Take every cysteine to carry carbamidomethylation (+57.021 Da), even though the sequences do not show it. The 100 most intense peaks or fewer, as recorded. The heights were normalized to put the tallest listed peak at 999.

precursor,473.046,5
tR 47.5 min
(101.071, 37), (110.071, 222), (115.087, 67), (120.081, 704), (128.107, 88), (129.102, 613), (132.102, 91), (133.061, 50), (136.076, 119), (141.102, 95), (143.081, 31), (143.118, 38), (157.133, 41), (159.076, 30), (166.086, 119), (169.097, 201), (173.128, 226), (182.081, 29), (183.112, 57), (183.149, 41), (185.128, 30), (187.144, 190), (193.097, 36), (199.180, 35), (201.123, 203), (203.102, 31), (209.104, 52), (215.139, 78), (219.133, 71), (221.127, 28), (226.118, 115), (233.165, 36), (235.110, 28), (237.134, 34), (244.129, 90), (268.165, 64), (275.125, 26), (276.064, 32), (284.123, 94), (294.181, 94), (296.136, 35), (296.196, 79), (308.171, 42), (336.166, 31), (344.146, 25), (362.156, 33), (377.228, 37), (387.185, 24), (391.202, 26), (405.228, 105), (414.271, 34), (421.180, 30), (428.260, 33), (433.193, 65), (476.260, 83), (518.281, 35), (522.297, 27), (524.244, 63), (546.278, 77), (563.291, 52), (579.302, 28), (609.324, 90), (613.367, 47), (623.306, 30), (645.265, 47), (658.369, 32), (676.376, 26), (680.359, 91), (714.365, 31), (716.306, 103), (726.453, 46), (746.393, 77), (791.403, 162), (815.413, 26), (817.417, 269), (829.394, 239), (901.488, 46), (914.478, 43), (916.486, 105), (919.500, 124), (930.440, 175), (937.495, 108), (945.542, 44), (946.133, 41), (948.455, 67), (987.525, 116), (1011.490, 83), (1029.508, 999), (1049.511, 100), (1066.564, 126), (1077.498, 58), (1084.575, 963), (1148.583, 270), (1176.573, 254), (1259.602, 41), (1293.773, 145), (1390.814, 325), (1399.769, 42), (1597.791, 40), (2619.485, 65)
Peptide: VTLASHHPADFTPAVHASLDKF (secure, 99%)
Theoretical neutral mass: 2360.1913 Da | Bonds covered: 12 of 21 | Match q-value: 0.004 | Order taken from the database: V1-T2, L3-H7, P8-A9, A17-D20
Fragment annotation: 166.09 y1; 294.18 y2; 680.36 y6; 817.42 y7; 916.49 y8; 987.53 y9; 1084.58 y10; 201.12 b2; 746.39 b7; 914.48 b9; 1029.51 b10; 1176.57 b11; 1066.56 y10-H2O; 1597.79 y15-H2O; 183.11 b2-H2O; 296.20 b3-H2O; 1011.49 b10-H2O; 1259.60 b12-H2O; 173.13 a2; 1148.58 a11; 141.10 PA-CO internal; 157.13 LA-CO internal; 159.08 AS internal; 169.10 PA internal; 185.13 LA internal; 187.14 TL-CO internal; 209.10 HA internal; 215.14 TL internal; 237.13 VH internal; 244.13 DK internal; 268.17 PAV internal; 275.13 HH internal; 284.12 PAD internal; 296.14 ASH internal; 308.17 AVH internal; 344.15 SHH-H2O internal; 362.16 SHH internal; 387.19 ASLD internal; 421.18 HPAD internal; 433.19 ASHH internal; 476.26 PAVHA internal; 563.29 PAVHAS internal; 110.07 immonium H; 120.08 immonium F

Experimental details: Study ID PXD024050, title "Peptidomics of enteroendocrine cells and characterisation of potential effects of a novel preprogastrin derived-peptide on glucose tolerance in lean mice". The sample was prepared from Mus musculus. No protease was used to prepare these peptides. MS/MS acquired on Q Exactive.